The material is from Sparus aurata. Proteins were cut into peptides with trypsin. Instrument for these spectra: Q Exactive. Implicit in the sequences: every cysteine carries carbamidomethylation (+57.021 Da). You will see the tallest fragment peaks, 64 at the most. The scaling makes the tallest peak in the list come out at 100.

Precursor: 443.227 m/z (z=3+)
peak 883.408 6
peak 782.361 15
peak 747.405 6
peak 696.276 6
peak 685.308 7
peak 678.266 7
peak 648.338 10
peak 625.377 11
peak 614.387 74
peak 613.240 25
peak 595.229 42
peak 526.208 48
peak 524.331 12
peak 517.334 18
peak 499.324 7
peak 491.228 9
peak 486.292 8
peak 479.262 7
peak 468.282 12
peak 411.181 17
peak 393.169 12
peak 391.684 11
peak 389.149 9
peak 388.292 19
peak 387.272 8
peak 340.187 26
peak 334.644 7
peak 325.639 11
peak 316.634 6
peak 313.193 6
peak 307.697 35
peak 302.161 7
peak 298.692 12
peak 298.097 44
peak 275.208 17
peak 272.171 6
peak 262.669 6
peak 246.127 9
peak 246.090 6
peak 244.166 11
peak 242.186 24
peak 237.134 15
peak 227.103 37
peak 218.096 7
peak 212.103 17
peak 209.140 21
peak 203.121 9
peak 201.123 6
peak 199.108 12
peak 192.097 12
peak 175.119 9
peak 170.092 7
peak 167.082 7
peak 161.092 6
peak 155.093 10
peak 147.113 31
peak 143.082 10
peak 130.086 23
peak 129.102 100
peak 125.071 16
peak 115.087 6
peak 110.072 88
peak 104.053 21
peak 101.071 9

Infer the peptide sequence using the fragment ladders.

With a charge of 3+, the precursor at m/z 443.227 amounts to 1326.659 Da as a neutral molecule.

We read the y series from the C-terminus, starting from water plus a proton (19.018):
y1 147.113: +128.095 = K
y2 275.208: +128.095 = K
y3 388.292: +113.084 = L/I
y4 517.334: +129.042 = E
y5 614.387: +97.053 = P
What is left from the last y ion to MH+: 713.28 = an unread stretch

b ladder as read from the N-terminus, with a proton (1.007) as the base:
b2 298.097: +297.090 = possibly C(+57.02) + H
b3 411.181: +113.084 = L/I
b4 526.208: +115.027 = D
b5 613.240: +87.032 = S

Joining the ladders at b 613.240 and y 614.387: 101.05 = T

The steps fix [297.090]LDSTPELKK, where a mass stands for residues that they leave open. Each L may be isoleucine.

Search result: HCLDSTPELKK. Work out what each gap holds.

Gap 297.090 -> HC(cam) (297.090)
Its calculated mass is 1326.660 Da, and the precursor gives 1326.659.

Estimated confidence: firm, 99%
Fragment assignments: 110.072 = immonium H, 129.102 = y1-H2O, 130.086 = y1-NH3, 147.113 = y1, 199.108 = internal TP, 227.103 = internal PE, 242.186 = internal LK, 275.208 = y2, 298.097 = b2, 298.692 = y5-H2O^2+, 307.697 = y5^2+, 340.187 = internal PEL, 388.292 = y3, 389.149 = internal CLD, 393.169 = b3-H2O, 411.181 = b3, 468.282 = internal PELK, 499.324 = y4-H2O, 517.334 = y4, 526.208 = b4, 595.229 = b5-H2O, 613.240 = b5, 614.387 = y5, 696.276 = b6-H2O